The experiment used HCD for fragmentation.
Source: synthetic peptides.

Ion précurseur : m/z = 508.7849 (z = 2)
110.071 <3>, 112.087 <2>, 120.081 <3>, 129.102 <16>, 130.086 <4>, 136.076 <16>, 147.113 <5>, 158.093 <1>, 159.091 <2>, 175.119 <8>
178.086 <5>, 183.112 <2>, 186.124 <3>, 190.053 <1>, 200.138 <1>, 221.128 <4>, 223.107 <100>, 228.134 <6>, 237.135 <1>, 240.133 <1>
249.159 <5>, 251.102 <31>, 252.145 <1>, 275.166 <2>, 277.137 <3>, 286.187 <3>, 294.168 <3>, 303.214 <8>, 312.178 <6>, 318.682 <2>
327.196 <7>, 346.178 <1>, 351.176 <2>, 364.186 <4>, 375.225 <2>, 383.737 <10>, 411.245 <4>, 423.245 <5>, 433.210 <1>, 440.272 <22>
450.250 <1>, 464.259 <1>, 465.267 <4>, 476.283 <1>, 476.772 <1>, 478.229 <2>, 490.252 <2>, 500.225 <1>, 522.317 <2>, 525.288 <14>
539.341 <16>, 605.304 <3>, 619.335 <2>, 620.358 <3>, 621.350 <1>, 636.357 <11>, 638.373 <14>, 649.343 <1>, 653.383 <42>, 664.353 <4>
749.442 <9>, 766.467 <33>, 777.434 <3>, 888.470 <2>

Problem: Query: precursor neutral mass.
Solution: Evaluating 2 × (m/z − 1.00728) gives 1015.555 Da.

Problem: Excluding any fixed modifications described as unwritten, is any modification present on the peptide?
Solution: No, nothing to report.

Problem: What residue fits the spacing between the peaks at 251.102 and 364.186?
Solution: The step is 113.084; leucine or isoleucine (L/I) has residue mass 113.084 and matches it.

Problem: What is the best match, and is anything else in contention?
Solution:
#1 SYLNVHRK [99%]

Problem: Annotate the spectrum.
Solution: 110.071 = immonium H; 112.087 = immonium R-NH3; 129.102 = y(1)-H2O; 130.086 = y(1)-NH3; 136.076 = immonium Y; 147.113 = y(1); 200.138 = int LN-CO; 223.107 = a(2); 228.134 = int LN; 237.135 = int VH; 251.102 = b(2); 286.187 = y(2)-NH3; 294.168 = int HR; 303.214 = y(2); 318.682 = y(5)-NH3(2+); 327.196 = y(5)(2+); 346.178 = b(3)-H2O; 351.176 = int NVH; 364.186 = b(3); 375.225 = y(6)-NH3(2+); 383.737 = y(6)(2+); 423.245 = y(3)-NH3; 440.272 = y(3); 464.259 = int LNVH; 465.267 = y(7)(2+); 478.229 = b(4); 522.317 = y(4)-NH3; 539.341 = y(4); 636.357 = y(5)-NH3; 653.383 = y(5); 749.442 = y(6)-NH3; 766.467 = y(6)

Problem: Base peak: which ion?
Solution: m/z 223.107 is a(2): the first 2 residues (SY), charge 1+, minus CO.

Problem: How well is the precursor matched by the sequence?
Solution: Computed m/z 508.7854, giving -1.0 ppm error.

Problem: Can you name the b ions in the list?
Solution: b2, b3 and b4.

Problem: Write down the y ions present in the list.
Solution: y1, y2, y3, y4, y5, y6 and y7.